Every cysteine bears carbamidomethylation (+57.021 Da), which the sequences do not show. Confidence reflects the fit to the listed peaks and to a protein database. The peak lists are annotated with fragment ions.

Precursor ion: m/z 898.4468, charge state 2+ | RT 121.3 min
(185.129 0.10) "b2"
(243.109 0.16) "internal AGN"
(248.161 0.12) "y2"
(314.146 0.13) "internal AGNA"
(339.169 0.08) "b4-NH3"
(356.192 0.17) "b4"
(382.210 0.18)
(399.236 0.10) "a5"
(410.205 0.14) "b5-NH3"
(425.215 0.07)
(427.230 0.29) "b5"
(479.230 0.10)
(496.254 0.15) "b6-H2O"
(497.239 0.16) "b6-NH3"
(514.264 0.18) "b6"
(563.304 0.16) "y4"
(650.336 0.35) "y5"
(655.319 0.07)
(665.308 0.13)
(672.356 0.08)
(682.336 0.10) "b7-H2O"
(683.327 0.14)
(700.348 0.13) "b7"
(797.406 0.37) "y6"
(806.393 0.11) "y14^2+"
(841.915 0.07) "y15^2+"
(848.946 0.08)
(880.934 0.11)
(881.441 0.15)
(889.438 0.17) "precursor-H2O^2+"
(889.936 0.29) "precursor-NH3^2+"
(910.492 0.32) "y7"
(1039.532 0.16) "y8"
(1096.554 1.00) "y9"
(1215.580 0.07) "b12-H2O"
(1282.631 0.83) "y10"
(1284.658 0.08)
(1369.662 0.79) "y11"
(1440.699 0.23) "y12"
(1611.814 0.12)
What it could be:
  LAGNASWGELFSSK[Succinyl]TK, 0.99
Modifications: succinylation on K14; Elemental formula: C80H122N20O27; Monoisotopic mass: 1794.8788 Da; Precursor mass error: +0.1 ppm; Stretches of unproven order: G3-N4, S13-K14, T15-K16

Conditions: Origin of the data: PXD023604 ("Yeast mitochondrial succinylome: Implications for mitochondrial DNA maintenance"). The biological source of the sample is Saccharomyces cerevisiae. Experimental condition: material: mitochondria (mitoplasts); genotype: wild type; extract: anti-succinyllysine enrichment. Digestion was done with trypsin. Instrument: LTQ Orbitrap Elite (fragmentation by HCD).